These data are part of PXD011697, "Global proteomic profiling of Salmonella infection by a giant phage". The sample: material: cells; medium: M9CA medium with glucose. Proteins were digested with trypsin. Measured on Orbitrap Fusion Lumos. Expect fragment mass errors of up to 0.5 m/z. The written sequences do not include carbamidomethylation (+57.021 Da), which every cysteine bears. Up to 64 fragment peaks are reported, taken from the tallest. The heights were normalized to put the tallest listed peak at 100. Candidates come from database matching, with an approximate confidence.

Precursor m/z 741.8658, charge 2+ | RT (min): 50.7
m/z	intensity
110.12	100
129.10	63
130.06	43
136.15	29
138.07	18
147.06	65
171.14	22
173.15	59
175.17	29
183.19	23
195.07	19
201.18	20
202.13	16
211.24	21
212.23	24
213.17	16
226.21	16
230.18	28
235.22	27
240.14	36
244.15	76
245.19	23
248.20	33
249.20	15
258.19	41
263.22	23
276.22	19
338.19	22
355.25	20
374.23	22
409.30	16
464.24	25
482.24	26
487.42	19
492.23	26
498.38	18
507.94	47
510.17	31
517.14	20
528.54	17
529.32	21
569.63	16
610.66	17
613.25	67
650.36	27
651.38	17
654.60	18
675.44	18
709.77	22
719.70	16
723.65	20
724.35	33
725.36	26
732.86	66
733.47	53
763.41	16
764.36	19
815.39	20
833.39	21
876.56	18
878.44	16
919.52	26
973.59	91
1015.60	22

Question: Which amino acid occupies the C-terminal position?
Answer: Lysine [K].

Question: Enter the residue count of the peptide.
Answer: 12 residues.

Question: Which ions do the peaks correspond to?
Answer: 147.06 = y1 +K, 276.22 = y2 +E, 650.36 = y5 +CTL, 763.41 = y6 +L, 876.56 = y7 +L, 973.59 = y8 +P, 487.42 = y8++, 244.15 = b2 +EN, 510.17 = b4 +EH, 833.39 = b7 +PLL, 129.10 = y1-H2O, 258.19 = y2-H2O, 226.21 = b2-H2O, 355.25 = b3-H2O, 492.23 = b4-H2O, 815.39 = b7-H2O, 482.24 = a4, 732.86 = precursor-H2O++, 110.12 = Imm-H

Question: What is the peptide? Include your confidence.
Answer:
- ENEHPLLCTLEK, high

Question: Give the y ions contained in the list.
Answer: y1, y2, y5, y6, y7 and y8.

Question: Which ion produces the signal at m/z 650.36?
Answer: Peak at m/z 650.36, assigned y5: the last 5 residues (CTLEK), charge 1+.

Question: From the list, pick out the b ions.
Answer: b2, b4 and b7.